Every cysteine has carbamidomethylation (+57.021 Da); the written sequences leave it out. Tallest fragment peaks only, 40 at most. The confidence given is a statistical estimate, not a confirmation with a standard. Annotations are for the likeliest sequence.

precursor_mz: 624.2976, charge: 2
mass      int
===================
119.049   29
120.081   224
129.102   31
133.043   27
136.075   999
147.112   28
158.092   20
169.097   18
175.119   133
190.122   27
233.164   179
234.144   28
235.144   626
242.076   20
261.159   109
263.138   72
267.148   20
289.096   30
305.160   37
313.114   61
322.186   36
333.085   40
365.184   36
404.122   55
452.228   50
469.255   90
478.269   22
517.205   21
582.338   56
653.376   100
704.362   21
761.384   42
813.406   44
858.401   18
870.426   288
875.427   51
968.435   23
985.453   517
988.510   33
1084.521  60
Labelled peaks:
175.12,y_1
322.19,y_2
469.26,y_3
582.34,y_4
653.38,y_5
813.41,y_6
870.43,y_7
985.45,y_8
1084.52,y_9
263.14,b_2
158.09,y_1-NH3
305.16,y_2-NH3
452.23,y_3-NH3
968.44,y_8-NH3
235.14,a_2
233.16,internal IF-CO
261.16,internal IF
289.10,internal GCA
333.09,internal DGC
404.12,internal DGCA
120.08,imm F
133.04,imm C(cam)
136.08,imm Y
Suggested sequence: YVDGCAIFFR
Chance of being right: 0.99
Other contenders: nothing close
Mods: only the fixed ones
Molecular formula: C58H82N14O15S
Theoretical neutral mass: 1246.5805 Da
Error: +0.1 ppm
Backbone bonds with an ion: 9 of 9
Neutral mass: 1246.581 Da
Order taken from the database: none

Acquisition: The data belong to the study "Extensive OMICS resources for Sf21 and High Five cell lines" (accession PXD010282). Species in the dataset: Spodoptera frugiperda and Trichoplusia ni. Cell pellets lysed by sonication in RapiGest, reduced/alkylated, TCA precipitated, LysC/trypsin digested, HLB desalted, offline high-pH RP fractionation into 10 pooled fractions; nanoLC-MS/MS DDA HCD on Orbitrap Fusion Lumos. Sample conditions: strain: Sf21; material: cells; extract: tryptic peptides, high pH reversed-phase prefractionated; method: MaxQuant Andromeda peak list, HCD FTMS. The protease used was trypsin. Multiply charged fragments may be listed at their singly charged m/z, since the data were charge-deconvoluted.